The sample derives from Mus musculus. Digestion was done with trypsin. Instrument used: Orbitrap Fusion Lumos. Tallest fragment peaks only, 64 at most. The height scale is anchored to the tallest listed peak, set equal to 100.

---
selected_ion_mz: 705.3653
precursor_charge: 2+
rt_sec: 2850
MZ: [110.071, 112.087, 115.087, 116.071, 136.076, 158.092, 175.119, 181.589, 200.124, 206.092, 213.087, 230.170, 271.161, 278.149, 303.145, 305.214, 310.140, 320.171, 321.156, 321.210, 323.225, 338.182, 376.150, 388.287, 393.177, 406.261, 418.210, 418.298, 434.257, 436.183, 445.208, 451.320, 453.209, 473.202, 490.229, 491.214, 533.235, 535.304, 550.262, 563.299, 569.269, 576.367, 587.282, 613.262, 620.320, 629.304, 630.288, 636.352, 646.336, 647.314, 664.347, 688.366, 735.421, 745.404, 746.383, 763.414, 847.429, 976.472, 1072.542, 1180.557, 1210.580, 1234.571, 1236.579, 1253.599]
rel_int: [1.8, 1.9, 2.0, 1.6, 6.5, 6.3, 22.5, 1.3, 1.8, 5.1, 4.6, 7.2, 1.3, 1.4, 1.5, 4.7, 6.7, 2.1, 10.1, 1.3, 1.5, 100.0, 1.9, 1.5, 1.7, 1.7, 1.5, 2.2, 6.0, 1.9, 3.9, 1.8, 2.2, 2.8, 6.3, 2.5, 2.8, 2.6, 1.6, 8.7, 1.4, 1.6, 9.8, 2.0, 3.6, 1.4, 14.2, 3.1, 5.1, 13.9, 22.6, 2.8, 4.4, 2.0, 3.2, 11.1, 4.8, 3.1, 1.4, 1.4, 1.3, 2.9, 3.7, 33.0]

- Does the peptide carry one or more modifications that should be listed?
  Yes: a TMTpro tag on the N-terminus.

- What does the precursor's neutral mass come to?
  1408.716 Da, calculated as (m/z − 1.00728) × 2.

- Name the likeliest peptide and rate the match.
  - [TMTpro]-EETVPPDYR [confident, 99%]

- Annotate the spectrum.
  y1 at 175.119; y2 at 338.182; y3 at 453.209; y4 at 550.262; y5 at 647.314; y6 at 746.383; y7 at 847.429; y8 at 976.472; b1 at 434.257; b2 at 563.299; b3 at 664.347; b4 at 763.414; b7 at 1072.542; y1-NH3 at 158.092; y2-H2O at 320.171; y2-NH3 at 321.156; y3-NH3 at 436.183; y4-NH3 at 533.235; y5-H2O at 629.304; y5-NH3 at 630.288; b3-H2O at 646.336; b4-H2O at 745.404; a1 at 406.261; a2 at 535.304; a3 at 636.352; a4 at 735.421; internal PD at 213.087; internal PPD at 310.140; internal PDY at 376.150; internal PPDY at 473.202; imm R-NH3 at 112.087; imm Y at 136.076; tag ion at 305.214

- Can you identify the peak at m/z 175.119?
  m/z 175.119 = y1; the last residue (R), charge 1+.